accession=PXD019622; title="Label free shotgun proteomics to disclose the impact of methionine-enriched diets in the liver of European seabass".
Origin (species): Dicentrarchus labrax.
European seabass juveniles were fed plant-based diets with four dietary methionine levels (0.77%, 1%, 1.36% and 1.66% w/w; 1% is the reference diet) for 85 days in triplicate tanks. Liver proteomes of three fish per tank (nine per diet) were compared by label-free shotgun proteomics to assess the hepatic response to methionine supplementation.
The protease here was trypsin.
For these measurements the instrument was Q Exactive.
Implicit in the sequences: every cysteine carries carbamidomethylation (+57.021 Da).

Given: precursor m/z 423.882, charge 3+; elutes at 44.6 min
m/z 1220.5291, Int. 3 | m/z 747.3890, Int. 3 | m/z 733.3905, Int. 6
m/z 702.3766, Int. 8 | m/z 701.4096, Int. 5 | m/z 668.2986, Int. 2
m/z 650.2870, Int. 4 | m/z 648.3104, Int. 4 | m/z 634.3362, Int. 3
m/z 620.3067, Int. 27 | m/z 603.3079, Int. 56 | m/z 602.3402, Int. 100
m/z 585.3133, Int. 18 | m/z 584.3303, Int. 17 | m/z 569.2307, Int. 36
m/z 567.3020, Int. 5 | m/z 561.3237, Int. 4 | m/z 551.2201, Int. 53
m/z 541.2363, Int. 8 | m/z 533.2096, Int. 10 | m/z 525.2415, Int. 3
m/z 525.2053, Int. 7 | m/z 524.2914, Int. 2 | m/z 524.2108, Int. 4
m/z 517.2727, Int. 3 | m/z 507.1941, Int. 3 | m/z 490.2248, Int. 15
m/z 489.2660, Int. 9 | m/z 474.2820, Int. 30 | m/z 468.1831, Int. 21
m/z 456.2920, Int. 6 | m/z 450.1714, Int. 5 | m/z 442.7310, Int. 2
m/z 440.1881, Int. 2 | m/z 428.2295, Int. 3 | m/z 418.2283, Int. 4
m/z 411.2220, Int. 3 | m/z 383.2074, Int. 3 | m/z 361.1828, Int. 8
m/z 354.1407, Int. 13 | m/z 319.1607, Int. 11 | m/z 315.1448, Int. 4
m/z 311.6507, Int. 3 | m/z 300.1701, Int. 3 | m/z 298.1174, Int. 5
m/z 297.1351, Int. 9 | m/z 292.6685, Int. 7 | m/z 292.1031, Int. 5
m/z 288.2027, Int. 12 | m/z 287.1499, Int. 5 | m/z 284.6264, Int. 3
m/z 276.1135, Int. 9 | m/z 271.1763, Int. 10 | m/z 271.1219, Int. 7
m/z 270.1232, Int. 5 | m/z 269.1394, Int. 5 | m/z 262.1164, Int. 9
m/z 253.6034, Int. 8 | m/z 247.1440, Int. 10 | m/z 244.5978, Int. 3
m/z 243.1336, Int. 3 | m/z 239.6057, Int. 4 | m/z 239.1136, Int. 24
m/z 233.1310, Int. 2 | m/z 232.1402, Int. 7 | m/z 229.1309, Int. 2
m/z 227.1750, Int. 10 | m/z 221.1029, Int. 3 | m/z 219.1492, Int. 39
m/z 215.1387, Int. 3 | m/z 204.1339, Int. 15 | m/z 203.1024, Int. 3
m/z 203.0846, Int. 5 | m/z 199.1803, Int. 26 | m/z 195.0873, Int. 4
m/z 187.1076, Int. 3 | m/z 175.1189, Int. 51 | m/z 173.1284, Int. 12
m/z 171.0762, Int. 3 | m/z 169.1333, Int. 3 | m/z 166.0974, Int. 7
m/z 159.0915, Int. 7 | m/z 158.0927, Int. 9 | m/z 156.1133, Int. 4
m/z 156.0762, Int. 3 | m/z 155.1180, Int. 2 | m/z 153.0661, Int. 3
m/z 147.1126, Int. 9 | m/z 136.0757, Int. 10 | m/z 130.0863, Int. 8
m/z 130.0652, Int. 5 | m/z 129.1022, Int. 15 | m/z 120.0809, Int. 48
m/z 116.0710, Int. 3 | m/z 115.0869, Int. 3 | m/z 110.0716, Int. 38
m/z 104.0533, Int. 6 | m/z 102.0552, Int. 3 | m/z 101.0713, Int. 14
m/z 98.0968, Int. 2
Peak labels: 602.3402 [y4], 551.2201 [b5-H2O], 175.1189 [y1], 110.0716 [imm. H], 569.2307 [b5], 474.2820 [y3], 239.1136 [b2], 468.1831 [b4], 585.3133 [y4-NH3], 584.3303 [y4-H2O], 101.0713 [imm. Q], 354.1407 [b3], 288.2027 [y2], 271.1763 [y2-NH3], 276.1135 [b5-H2O^2], 158.0927 [y1-NH3], 541.2363 [a5], 159.0915 [imm. W], 701.4096 [y5], 287.1499 [internal QW-CO], 450.1714 [b4-H2O], 315.1448 [internal QW], 650.2870 [b6-H2O], 221.1029 [b2-H2O], 300.1701 [internal WL], 428.2295 [internal QWL], 440.1881 [a4], 229.1309 [y3-NH3^2], 668.2986 [b6]
Assignment: HTDNTVQWLR
ID confidence: 0.99
Modified residues: none | Formula: C55H84N18O17 | Backbone bonds with an ion: 8 of 9 | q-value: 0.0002 | Protein: IQ motif containing GTPase activating protein 2 (iqgap2, A0A8C4IQQ0) | Protein positions: 109-118 | Protein's organism: Dicentrarchus labrax | Observed mass: 1268.624 Da